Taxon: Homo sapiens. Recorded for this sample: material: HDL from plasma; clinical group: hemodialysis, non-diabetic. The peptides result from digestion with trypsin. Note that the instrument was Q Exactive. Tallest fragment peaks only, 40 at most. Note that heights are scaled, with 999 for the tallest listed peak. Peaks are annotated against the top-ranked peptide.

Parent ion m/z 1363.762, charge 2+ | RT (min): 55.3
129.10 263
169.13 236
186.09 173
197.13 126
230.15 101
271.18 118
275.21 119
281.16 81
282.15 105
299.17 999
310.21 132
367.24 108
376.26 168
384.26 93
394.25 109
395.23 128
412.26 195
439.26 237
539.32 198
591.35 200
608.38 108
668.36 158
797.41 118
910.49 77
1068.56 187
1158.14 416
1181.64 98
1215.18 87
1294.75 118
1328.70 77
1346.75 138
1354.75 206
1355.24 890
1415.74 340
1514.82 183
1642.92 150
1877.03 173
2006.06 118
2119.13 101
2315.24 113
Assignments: 275.21 [y2], 376.26 [y3], 539.32 [y4], 668.36 [y5], 797.41 [y6], 910.49 [y7], 1068.56 [y9], 1181.64 [y10], 1415.74 [y12], 1514.82 [y13], 1642.92 [y14], 1877.03 [y16], 2006.06 [y17], 2119.13 [y18], 1158.14 [y20 2+], 186.09 [b2], 299.17 [b3], 412.26 [b4], 608.38 [b6], 129.10 [y1-H2O], 281.16 [b3-H2O], 282.15 [b3-NH3], 394.25 [b4-H2O], 395.23 [b4-NH3], 591.35 [b6-NH3], 1294.75 [b12-NH3], 271.18 [a3], 384.26 [a4], 1354.75 [precursor-H2O 2+], 1355.24 [precursor-NH3 2+], 169.13 [int. PV-CO], 197.13 [int. PV], 230.15 [int. TK], 310.21 [int. LPV], 439.26 [int. PVLE]
Plausible peptides:
1. QGLLPVLESFKVSFLSALEEYTKK | high
Calculated monoisotopic mass: 2725.4942 Da | Explained intensity: 93% | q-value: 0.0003 | Organism: Homo sapiens | Measured neutral mass: 2725.509 Da